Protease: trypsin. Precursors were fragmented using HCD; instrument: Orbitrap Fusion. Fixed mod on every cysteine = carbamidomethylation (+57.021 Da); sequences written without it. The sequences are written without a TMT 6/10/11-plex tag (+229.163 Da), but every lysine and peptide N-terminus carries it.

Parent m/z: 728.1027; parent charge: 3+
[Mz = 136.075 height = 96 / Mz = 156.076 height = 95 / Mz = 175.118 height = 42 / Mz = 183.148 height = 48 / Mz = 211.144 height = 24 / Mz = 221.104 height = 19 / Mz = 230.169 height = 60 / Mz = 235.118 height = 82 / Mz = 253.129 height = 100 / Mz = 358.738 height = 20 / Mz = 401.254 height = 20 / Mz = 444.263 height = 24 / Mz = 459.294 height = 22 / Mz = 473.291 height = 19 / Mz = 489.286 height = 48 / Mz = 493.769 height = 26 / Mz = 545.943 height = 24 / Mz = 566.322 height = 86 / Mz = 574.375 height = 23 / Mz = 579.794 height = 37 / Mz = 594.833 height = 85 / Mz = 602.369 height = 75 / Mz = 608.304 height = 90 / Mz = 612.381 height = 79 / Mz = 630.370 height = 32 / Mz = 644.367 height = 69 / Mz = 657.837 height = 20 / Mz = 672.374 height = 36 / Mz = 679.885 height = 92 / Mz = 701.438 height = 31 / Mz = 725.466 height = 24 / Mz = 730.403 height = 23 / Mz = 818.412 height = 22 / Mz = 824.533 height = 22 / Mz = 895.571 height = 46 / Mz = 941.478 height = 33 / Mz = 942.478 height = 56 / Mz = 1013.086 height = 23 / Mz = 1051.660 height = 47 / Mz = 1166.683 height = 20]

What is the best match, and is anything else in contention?
KEQTADGVAVIPVLQR (99%)

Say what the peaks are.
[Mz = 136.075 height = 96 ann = ? / Mz = 156.076 height = 95 ann = ? / Mz = 175.118 height = 42 ann = y1 / Mz = 183.148 height = 48 ann = ? / Mz = 211.144 height = 24 ann = ? / Mz = 221.104 height = 19 ann = ? / Mz = 230.169 height = 60 ann = whole tag / Mz = 235.118 height = 82 ann = ? / Mz = 253.129 height = 100 ann = ? / Mz = 358.738 height = 20 ann = b2^2 / Mz = 401.254 height = 20 ann = ? / Mz = 444.263 height = 24 ann = ? / Mz = 459.294 height = 22 ann = ? / Mz = 473.291 height = 19 ann = b4^2 / Mz = 489.286 height = 48 ann = ? / Mz = 493.769 height = 26 ann = ? / Mz = 545.943 height = 24 ann = ? / Mz = 566.322 height = 86 ann = b6^2 / Mz = 574.375 height = 23 ann = ? / Mz = 579.794 height = 37 ann = ? / Mz = 594.833 height = 85 ann = b7^2 / Mz = 602.369 height = 75 ann = ? / Mz = 608.304 height = 90 ann = ? / Mz = 612.381 height = 79 ann = y5 / Mz = 630.370 height = 32 ann = ? / Mz = 644.367 height = 69 ann = b8^2 / Mz = 657.837 height = 20 ann = ? / Mz = 672.374 height = 36 ann = ? / Mz = 679.885 height = 92 ann = b9^2 / Mz = 701.438 height = 31 ann = ? / Mz = 725.466 height = 24 ann = y6 / Mz = 730.403 height = 23 ann = ? / Mz = 818.412 height = 22 ann = ? / Mz = 824.533 height = 22 ann = y7 / Mz = 895.571 height = 46 ann = y8 / Mz = 941.478 height = 33 ann = ? / Mz = 942.478 height = 56 ann = ? / Mz = 1013.086 height = 23 ann = ? / Mz = 1051.660 height = 47 ann = y10 / Mz = 1166.683 height = 20 ann = y11]

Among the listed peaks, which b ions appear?
b2, b4, b6, b7, b8 and b9.